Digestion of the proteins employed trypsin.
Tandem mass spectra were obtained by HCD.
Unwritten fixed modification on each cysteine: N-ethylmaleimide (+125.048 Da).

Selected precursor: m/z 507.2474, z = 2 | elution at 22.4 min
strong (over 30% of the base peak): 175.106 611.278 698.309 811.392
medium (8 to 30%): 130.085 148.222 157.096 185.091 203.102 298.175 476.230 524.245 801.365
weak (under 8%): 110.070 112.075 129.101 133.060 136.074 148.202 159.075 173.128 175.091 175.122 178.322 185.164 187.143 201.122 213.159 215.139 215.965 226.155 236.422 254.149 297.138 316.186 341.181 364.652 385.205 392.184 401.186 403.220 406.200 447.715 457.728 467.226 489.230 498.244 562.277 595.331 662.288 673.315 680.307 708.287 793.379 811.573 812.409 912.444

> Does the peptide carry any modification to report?
No modification to report.

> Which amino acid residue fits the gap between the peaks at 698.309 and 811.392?
The interval measures 113.083 and matches leucine or isoleucine (L/I), residue mass 113.084.

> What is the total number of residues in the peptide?
9 residues long.

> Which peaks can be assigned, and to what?
136.074 imm Y, 173.128 internal LS-CO, 175.106 a2, 185.091 b2-H2O, 187.143 internal TL-CO, 201.122 internal LS, 203.102 b2, 215.139 internal TL, 297.138 y5-H2O^2, 298.175 b3-H2O, 316.186 b3, 385.205 b4-H2O, 403.220 b4, 406.200 y7^2, 447.715 y8-H2O^2, 467.226 y3, 498.244 precursor-H2O^2, 524.245 y4, 611.278 y5, 698.309 y6, 793.379 y7-H2O, 811.392 y7, 912.444 y8

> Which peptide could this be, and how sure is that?
TTLSSGYER (99%)

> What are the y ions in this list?
y3, y4, y5, y6, y7 and y8.